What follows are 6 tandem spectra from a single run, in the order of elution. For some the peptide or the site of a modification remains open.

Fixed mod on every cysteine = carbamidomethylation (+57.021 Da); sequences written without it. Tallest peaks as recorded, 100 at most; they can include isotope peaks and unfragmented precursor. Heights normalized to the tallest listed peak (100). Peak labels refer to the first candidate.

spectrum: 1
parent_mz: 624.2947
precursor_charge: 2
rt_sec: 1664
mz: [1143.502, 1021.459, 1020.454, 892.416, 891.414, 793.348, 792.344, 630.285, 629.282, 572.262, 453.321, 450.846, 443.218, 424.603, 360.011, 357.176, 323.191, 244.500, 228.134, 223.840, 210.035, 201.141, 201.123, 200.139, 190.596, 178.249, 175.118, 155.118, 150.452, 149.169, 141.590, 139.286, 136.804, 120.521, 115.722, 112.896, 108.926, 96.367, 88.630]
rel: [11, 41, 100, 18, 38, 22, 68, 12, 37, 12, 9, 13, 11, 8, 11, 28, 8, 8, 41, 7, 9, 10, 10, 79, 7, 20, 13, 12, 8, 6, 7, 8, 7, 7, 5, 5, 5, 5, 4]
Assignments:
m/z 175.118: y1
m/z 200.139: a2
m/z 201.141: a2 isotope
m/z 228.134: b2
m/z 357.176: b3
m/z 443.218: y3
m/z 572.262: y4
m/z 629.282: y5
m/z 630.285: y5 isotope
m/z 792.344: y6
m/z 793.348: y6 isotope
m/z 891.414: y7
m/z 892.416: y7 isotope
m/z 1020.454: y8
m/z 1021.459: y8 isotope
Top candidate: NIEVYGEMHR
Estimated probability: 99%
Calculated monoisotopic mass: 1246.5765 Da; Precursor mass error: -1.3 ppm; Bond coverage: 7 of 9; Order not fixed by the main ion series: N1-I2, M8-H9

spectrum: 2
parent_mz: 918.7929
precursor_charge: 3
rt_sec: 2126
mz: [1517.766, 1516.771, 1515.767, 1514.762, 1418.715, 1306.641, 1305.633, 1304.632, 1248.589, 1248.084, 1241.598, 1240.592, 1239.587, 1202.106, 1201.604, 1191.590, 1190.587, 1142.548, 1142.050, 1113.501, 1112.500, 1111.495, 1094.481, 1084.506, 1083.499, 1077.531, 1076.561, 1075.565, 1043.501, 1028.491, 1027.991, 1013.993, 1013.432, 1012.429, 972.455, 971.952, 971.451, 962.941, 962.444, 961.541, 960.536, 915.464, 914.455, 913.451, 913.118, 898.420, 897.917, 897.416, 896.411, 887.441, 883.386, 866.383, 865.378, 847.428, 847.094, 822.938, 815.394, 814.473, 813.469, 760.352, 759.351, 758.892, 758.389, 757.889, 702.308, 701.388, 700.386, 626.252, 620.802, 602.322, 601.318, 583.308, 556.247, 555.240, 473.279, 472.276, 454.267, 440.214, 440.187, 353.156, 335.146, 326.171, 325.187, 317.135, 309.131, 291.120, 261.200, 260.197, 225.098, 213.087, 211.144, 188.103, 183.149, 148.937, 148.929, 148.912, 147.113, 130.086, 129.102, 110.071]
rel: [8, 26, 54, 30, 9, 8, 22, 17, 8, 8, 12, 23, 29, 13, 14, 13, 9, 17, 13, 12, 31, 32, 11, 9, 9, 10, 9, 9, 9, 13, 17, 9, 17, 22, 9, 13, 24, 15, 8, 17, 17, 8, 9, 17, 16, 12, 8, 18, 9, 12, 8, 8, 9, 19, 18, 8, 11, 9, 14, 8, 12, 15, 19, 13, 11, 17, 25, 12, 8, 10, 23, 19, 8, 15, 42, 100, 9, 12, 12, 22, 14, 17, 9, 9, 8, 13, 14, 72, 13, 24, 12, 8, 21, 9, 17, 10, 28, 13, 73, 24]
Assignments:
m/z 110.071: imm. H
m/z 129.102: y1-H2O
m/z 130.086: y1-NH3
m/z 147.113: y1
m/z 183.149: PL-CO internal
m/z 188.103: a2
m/z 211.144: PL internal
m/z 213.087: PD internal
m/z 225.098: HS internal
m/z 260.197: y2
m/z 261.200: y2 isotope
m/z 325.187: PLN internal
m/z 326.171: VEP internal
m/z 335.146: b3-H2O
m/z 353.156: b3
m/z 440.187: b4
m/z 440.214: PLND internal
m/z 454.267: y4-H2O
m/z 472.276: y4
m/z 473.279: y4 isotope
m/z 555.240: PLNDD internal
m/z 556.247: PLNDD internal isotope
m/z 583.308: y5-H2O
m/z 601.318: y5
m/z 602.322: y5 isotope
m/z 626.252: b6
m/z 700.386: y6
m/z 701.388: y6 isotope
m/z 702.308: PLNDDF internal
m/z 757.889: y13++
m/z 758.389: y13++ isotope
m/z 758.892: y13++ 2nd isotope
m/z 813.469: y7
m/z 814.473: y7 isotope
m/z 865.378: b8-H2O
m/z 866.383: b8-H2O isotope
m/z 883.386: b8
m/z 897.416: b16++
m/z 897.917: b16++ isotope
m/z 898.420: b16++ 2nd isotope
m/z 960.536: y8
m/z 961.541: y8 isotope
m/z 962.444: b17-NH3++
m/z 962.941: b17-NH3++ isotope
m/z 1012.429: b9
m/z 1013.432: b9 isotope
m/z 1075.565: y9
m/z 1076.561: y9 isotope
m/z 1083.499: a10
m/z 1084.506: a10 isotope
m/z 1094.481: b10-NH3
m/z 1111.495: b10
m/z 1112.500: b10 isotope
m/z 1113.501: b10 2nd isotope
m/z 1190.587: y10
m/z 1191.590: y10 isotope
m/z 1239.587: b11
m/z 1240.592: b11 isotope
m/z 1241.598: b11 2nd isotope
m/z 1304.632: y11
m/z 1305.633: y11 isotope
m/z 1306.641: y11 2nd isotope
m/z 1514.762: y13
m/z 1515.767: y13 isotope
m/z 1516.771: y13 2nd isotope
m/z 1517.766: y13 3rd isotope
Top candidate: NTHSGEKEEVKPLNDDFIVEPDLK via the M+1 peak
Estimated probability: 90%
Calculated monoisotopic mass: 2752.3556 Da; Bond coverage: 17 of 23; Order not fixed by the main ion series: N1-H3, G5-E6, K7-E8, P12-L13, P21-D22

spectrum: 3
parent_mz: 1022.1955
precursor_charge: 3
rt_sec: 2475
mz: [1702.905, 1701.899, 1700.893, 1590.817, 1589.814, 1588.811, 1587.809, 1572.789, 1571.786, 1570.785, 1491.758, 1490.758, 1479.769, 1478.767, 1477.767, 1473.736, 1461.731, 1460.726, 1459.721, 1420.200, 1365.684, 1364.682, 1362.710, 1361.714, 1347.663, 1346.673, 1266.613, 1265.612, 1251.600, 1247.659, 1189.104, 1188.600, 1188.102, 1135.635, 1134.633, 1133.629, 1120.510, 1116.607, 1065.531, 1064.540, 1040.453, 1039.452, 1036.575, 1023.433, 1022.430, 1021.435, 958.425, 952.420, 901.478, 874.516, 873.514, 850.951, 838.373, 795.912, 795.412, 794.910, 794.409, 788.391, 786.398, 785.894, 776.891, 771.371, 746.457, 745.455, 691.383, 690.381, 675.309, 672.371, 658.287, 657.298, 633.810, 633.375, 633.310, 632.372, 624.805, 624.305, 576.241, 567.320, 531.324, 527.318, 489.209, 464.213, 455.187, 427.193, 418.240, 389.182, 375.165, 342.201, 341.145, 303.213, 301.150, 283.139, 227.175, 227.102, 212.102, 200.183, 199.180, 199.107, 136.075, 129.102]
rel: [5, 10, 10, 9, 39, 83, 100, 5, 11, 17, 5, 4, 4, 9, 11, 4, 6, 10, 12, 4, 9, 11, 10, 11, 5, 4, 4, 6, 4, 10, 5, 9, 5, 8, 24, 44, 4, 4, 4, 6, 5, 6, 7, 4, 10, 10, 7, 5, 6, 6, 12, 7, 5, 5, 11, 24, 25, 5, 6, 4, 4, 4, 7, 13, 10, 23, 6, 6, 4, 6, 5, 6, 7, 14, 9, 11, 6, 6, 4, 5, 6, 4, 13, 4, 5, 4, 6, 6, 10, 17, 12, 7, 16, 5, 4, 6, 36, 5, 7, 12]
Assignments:
m/z 129.102: y1-H2O
m/z 136.075: imm. Y
m/z 199.107: PE-CO internal
m/z 199.180: a2
m/z 200.183: a2 isotope
m/z 212.102: PN internal
m/z 227.102: PE internal
m/z 227.175: b2
m/z 301.150: DGK internal
m/z 303.213: y2
m/z 341.145: PEN internal
m/z 342.201: b3
m/z 375.165: YPN internal
m/z 389.182: PYQ internal
m/z 418.240: y3
m/z 455.187: PENN internal
m/z 464.213: DGKY internal
m/z 489.209: PNYN internal
m/z 527.318: b5
m/z 531.324: y4
m/z 567.320: y9++
m/z 576.241: PNYNS internal
m/z 624.305: b11-H2O++
m/z 624.805: b11-H2O++ isotope
m/z 632.372: y5
m/z 633.310: b11++
m/z 633.375: y5 isotope
m/z 633.810: b11++ isotope
m/z 672.371: b6-H2O
m/z 675.309: PNYNSV internal
m/z 690.381: b6
m/z 691.383: b6 isotope
m/z 745.455: y6
m/z 746.457: y6 isotope
m/z 785.894: y13-NH3++
m/z 786.398: y13-NH3++ isotope
m/z 794.409: y13++
m/z 794.910: y13++ isotope
m/z 795.412: y13++ 2nd isotope
m/z 795.912: y13++ 3rd isotope
m/z 850.951: y14++
m/z 873.514: y7
m/z 874.516: y7 isotope
m/z 901.478: b8
m/z 1036.575: y8
m/z 1064.540: b9
m/z 1116.607: y9-NH3
m/z 1133.629: y9
m/z 1134.633: y9 isotope
m/z 1135.635: y9 2nd isotope
m/z 1188.102: y20++
m/z 1188.600: y20++ isotope
m/z 1189.104: y20++ 2nd isotope
m/z 1265.612: b11
m/z 1266.613: b11 isotope
m/z 1346.673: b12-H2O
m/z 1347.663: b12-NH3
m/z 1361.714: y11
m/z 1362.710: y11 isotope
m/z 1364.682: b12
m/z 1365.684: b12 isotope
m/z 1473.736: y12-NH3
m/z 1477.767: b13
m/z 1478.767: b13 isotope
m/z 1479.769: b13 2nd isotope
m/z 1490.758: y12
m/z 1491.758: y12 isotope
m/z 1570.785: y13-NH3
m/z 1571.786: y13-NH3 isotope
m/z 1572.789: y13-NH3 2nd isotope
m/z 1587.809: y13
m/z 1588.811: y13 isotope
m/z 1589.814: y13 2nd isotope
m/z 1590.817: y13 3rd isotope
m/z 1700.893: y14
m/z 1701.899: y14 isotope
m/z 1702.905: y14 2nd isotope
Top candidate: LIDGKYPNYNSVIPENNPYQITIDRK
Estimated probability: 99%
Calculated monoisotopic mass: 3063.5665 Da; Precursor mass error: -0.6 ppm; Bond coverage: 19 of 25; Order not fixed by the main ion series: G4-K5, P7-N8, N10-S11, R25-K26

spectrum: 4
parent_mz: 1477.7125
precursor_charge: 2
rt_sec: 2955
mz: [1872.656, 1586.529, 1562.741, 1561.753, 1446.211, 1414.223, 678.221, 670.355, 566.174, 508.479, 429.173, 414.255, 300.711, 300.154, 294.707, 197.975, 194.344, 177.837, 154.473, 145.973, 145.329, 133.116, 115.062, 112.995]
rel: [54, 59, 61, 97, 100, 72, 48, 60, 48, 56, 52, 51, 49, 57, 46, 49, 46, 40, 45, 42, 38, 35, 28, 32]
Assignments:
m/z 300.154: b3
m/z 670.355: b6
m/z 1561.753: b15
Top candidate: DLAWIALHGPMGSPDPM[Oxidation]QTNQSIAIM[Oxidation]K
Estimated probability: 55%

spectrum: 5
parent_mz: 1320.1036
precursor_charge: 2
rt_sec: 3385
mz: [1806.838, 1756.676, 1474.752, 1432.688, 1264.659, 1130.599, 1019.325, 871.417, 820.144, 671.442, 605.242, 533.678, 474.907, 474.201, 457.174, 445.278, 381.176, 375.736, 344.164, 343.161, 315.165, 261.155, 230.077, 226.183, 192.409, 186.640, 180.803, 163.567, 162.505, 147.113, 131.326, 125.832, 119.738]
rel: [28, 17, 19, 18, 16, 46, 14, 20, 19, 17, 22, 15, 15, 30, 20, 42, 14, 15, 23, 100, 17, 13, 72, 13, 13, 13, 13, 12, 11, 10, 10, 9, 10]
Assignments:
m/z 147.113: y1
m/z 230.077: b2
m/z 315.165: a3
m/z 343.161: b3
m/z 344.164: b3 isotope
m/z 445.278: y4
m/z 457.174: b4-NH3
m/z 474.201: b4
m/z 605.242: b5
m/z 671.442: y6
m/z 1130.599: y10
m/z 1806.838: y16
Top candidate: DNIMMVEGEM[Oxidation]DEVSEQDLINALK
Estimated probability: 90%
Calculated monoisotopic mass: 2638.1812 Da; Precursor mass error: +4.3 ppm; Bond coverage: 9 of 22; Order not fixed by the main ion series: D1-N2, V6-E7, G8-V13, S14-D17, N20-L22

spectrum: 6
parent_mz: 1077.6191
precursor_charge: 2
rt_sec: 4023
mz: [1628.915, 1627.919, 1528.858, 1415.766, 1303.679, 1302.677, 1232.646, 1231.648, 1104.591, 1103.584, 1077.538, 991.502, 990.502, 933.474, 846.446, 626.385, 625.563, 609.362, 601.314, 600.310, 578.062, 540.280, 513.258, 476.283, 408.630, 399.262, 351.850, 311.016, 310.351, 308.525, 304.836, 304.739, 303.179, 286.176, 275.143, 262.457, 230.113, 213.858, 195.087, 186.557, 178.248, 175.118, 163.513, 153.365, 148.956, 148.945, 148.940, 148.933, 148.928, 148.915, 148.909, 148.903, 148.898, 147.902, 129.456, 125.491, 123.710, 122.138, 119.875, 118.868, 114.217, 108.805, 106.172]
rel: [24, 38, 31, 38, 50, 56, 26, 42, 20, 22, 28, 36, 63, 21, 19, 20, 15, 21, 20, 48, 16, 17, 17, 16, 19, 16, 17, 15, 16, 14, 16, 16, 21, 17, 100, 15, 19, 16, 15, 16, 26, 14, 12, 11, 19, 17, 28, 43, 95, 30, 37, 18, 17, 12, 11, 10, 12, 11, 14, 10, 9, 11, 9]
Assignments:
m/z 175.118: y1
m/z 230.113: b2
m/z 286.176: TAL internal
m/z 303.179: y3
m/z 399.262: TALI internal
m/z 600.310: y6
m/z 601.314: y6 isotope
m/z 609.362: b6-NH3
m/z 626.385: b6
m/z 846.446: y8
m/z 933.474: y9
m/z 990.502: y10
m/z 991.502: y10 isotope
m/z 1103.584: y11
m/z 1104.591: y11 isotope
m/z 1231.648: y12
m/z 1232.646: y12 isotope
m/z 1302.677: y13
m/z 1303.679: y13 isotope
m/z 1415.766: y14
m/z 1528.858: y15
m/z 1627.919: y16
m/z 1628.915: y16 isotope
Top candidate: QTALIVLLAQIGSFVPAEGAR
Estimated probability: 99%
Calculated monoisotopic mass: 2153.2208 Da; Precursor mass error: +1.3 ppm; Bond coverage: 13 of 20; Order not fixed by the main ion series: Q1-T2, A3-I5, F14-V15, P16-E18, G19-A20

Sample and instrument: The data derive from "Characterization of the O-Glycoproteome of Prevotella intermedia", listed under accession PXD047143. Derived from Prevotella intermedia ATCC 25611 = DSM 20706. Sample conditions: strain: ATCC 25611. Digested with trypsin. Instrument for these spectra: Orbitrap Fusion Lumos.